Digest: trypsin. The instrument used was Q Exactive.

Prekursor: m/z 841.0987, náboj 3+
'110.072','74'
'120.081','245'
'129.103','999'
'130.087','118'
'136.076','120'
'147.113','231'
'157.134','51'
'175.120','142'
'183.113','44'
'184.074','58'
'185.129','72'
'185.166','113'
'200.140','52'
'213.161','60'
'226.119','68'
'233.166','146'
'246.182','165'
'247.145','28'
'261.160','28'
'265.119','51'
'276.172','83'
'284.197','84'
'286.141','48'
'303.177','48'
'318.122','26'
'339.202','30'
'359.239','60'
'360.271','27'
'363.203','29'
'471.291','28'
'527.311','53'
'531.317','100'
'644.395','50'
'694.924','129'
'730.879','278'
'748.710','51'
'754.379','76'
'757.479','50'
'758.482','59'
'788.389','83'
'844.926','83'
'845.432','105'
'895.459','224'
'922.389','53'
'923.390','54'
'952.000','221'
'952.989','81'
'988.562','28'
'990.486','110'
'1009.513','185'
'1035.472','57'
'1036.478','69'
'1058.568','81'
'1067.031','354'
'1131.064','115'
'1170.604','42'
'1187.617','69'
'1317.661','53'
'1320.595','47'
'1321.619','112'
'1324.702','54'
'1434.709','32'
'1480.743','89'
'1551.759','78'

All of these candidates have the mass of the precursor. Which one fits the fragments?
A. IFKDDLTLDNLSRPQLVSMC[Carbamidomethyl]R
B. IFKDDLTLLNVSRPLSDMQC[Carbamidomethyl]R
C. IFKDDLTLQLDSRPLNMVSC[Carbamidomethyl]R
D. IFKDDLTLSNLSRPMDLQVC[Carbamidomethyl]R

A, which is IFKDDLTLDNLSRPQLVSMC[Carbamidomethyl]R. The counts of b and y ions that match are 11 for A, 9 for B, 9 for C and 9 for D.

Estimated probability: 99%
Fragment assignments:
Imm-F 120.08
y1 175.12
a2 233.17
b2 261.16
y2-NH3 318.12
int. PQL 339.20
y12++ 730.88
y13++ 788.39
y14++ 844.93
y14++ isotope 845.43
y15++ 895.46
y16++ 952.00
y8 990.49
y17++ 1009.51
y18++ 1067.03
y19++ 1131.06